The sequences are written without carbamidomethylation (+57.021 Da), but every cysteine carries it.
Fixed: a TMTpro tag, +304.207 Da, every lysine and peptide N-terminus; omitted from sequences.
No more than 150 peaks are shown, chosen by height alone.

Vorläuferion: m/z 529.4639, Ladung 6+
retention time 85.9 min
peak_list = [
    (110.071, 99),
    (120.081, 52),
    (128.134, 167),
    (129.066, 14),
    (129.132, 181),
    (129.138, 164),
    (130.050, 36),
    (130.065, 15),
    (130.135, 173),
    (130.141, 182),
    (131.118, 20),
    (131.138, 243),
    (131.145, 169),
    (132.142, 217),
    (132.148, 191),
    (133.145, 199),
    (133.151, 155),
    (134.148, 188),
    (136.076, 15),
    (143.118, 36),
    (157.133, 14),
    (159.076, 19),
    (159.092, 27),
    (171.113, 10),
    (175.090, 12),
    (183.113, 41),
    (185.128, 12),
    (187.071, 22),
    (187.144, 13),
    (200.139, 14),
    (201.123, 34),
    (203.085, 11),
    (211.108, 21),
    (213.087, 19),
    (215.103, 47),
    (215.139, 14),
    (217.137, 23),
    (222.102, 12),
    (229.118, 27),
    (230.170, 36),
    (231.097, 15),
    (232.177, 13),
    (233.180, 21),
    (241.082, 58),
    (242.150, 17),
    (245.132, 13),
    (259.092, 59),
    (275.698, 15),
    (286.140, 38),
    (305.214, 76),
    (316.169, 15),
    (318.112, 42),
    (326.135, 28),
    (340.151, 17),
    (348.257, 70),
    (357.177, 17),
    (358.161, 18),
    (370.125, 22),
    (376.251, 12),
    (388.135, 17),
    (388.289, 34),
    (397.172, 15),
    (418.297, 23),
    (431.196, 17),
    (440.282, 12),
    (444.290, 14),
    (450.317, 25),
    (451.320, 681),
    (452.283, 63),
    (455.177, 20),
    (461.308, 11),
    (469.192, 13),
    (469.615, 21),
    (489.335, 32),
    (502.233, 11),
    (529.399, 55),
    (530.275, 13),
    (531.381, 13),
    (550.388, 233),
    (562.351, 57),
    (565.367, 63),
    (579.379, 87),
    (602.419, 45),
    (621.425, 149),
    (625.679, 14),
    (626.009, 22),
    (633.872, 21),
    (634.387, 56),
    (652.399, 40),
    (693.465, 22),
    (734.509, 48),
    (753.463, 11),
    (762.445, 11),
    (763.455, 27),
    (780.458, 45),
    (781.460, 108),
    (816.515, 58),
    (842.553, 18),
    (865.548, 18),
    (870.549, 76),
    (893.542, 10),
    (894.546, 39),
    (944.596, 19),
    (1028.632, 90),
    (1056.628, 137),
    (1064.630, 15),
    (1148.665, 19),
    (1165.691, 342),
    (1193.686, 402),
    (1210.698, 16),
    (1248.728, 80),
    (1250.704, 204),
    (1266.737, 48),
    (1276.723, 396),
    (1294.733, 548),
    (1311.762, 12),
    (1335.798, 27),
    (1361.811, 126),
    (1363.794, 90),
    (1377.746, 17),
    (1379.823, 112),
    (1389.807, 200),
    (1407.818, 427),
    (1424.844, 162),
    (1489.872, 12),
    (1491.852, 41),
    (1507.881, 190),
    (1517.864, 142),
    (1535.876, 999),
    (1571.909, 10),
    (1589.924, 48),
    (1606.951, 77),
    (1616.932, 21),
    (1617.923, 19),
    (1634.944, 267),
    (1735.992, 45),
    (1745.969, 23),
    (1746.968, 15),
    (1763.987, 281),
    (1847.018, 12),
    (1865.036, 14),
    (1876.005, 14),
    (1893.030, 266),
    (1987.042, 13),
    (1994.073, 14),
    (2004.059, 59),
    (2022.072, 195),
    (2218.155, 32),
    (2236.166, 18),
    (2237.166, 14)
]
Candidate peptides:
1. RPIAQWHTLQVEEEVDAMLAVK (99%)
Modified residues: only the fixed ones
Chemical formula: C130[13C]14H233N33[15N]4O40S
Mass error: -0.3 ppm
Intensity explained: 80%
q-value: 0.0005
Protein: Synaptotagmin-1 (Syt1, P21707)
Measured neutral mass: 3170.740 Da
Labelled peaks: {"451.32": "y1", "550.39": "y2", "275.70": "y2 2+", "621.43": "y3", "734.51": "y4", "865.55": "y5", "870.55": "b5", "1056.63": "b6", "1193.69": "b7", "1294.73": "b8", "1407.82": "b9", "1535.88": "b10", "1634.94": "b11", "1763.99": "b12", "1893.03": "b13", "2022.07": "b14", "2236.17": "b16", "1276.72": "b8-H2O", "1389.81": "b9-H2O", "1517.86": "b10-H2O", "1616.93": "b11-H2O", "1745.97": "b12-H2O", "1876.01": "b13-NH3", "2004.06": "b14-H2O", "2218.16": "b16-H2O", "842.55": "a5", "1028.63": "a6", "1165.69": "a7", "1266.74": "a8", "1379.82": "a9", "1507.88": "a10", "1606.95": "a11", "1735.99": "a12", "1865.04": "a13", "1994.07": "a14", "143.12": "int. AV-CO", "157.13": "int. IA-CO", "159.08": "int. DA-CO", "171.11": "int. AV", "175.09": "int. AM-CO", "185.13": "int. IA", "187.07": "int. DA", "187.14": "int. TL-CO", "201.12": "int. VE-CO", "203.09": "int. AM", "211.11": "int. VE-H2O", "215.10": "int. VD", "215.14": "int. TL", "217.14": "int. ML-CO", "229.12": "int. VE", "231.10": "int. EE-CO", "241.08": "int. EE-H2O", "242.15": "int. LQ", "245.13": "int. ML", "259.09": "int. EE", "286.14": "int. VDA", "316.17": "int. AML", "318.11": "int. DAM", "340.15": "int. VEE-H2O", "357.18": "int. QVE", "358.16": "int. VEE", "370.13": "int. EEE-H2O", "388.14": "int. EEE", "431.20": "int. DAML", "110.07": "imm. H", "159.09": "imm. W", "305.21": "whole tag", "128.13": "tag reporter", "129.13": "tag reporter", "129.14": "tag reporter", "130.14": "tag reporter", "130.14": "tag reporter", "131.14": "tag reporter", "131.15": "tag reporter", "132.14": "tag reporter", "132.15": "tag reporter", "133.15": "tag reporter", "133.15": "tag reporter", "134.15": "tag reporter", "1617.92": "b11-H2O iso1", "1746.97": "b12-H2O iso1", "2237.17": "b16 iso1"}

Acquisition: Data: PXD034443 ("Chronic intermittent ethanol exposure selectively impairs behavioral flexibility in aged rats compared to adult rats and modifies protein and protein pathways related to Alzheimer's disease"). Sample origin: Rattus norvegicus. Sample conditions: material: hippocampus; time: aged (70 weeks old at start); tmt mix: ethanol gavage and water gavage rats; fraction: 4. Digestion of the proteins employed trypsin. Note that the instrument was Q Exactive HF.